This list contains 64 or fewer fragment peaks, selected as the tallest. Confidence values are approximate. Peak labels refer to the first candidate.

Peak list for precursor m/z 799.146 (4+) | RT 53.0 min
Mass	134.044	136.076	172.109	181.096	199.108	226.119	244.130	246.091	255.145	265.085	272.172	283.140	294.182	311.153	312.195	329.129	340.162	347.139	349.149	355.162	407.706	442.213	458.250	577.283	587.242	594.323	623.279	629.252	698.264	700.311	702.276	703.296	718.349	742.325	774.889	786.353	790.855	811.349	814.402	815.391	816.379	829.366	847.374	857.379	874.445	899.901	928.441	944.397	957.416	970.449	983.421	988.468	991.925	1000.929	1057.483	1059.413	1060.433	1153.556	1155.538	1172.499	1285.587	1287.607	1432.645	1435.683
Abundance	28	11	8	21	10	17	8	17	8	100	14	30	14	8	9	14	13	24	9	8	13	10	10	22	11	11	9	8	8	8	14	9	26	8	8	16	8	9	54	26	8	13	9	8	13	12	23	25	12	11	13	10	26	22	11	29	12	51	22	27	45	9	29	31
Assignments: y2 +PR 272.172; y3 +W 458.250; y6 +PC(cam)V 814.402; y6^2 407.706; y7 +N 928.441; y9 +PQ 1153.556; y9^2 577.283; y12 +PGQ 1435.683; y12^2 718.349; y13^2 +L 774.889; b2 +MN 246.091; b3 +T 347.139; y2-17 255.145; b3-18 329.129; b4-18 442.213; internal-PGQ 283.140; internal-PQN 340.162; internal-YAN 349.149; internal-PEQ 355.162; internal-PTLPGQ 594.323; Y immonium 136.076
Best match: MNTLPEQYANTALPTLPGQPQNPC(cam)VWPR
ID confidence: 0.90
Mods: carbamidomethylation on C24; Molecular formula: C141H217N39O42S2; Matched intensity: 36%; Bond coverage: 9 of 27; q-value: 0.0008; Protein match: Bifunctional uridylyltransferase/uridylyl-removing enzyme (glnD, Q8X8Y6); Location: 1-28; Neutral mass: 3192.555 Da

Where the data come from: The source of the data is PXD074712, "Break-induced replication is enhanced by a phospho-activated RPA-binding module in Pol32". Organisms in this study: Escherichia coli and Saccharomyces cerevisiae. Conditions of this sample: material: recombinant Trx-Pol32 RBM (aa 248-264) fusion protein expressed in E. coli; treatment: in vitro kinase reaction with TAP-tagged Rim11. Proteins were digested with trypsin. These are HCD spectra acquired on Orbitrap Exploris 480.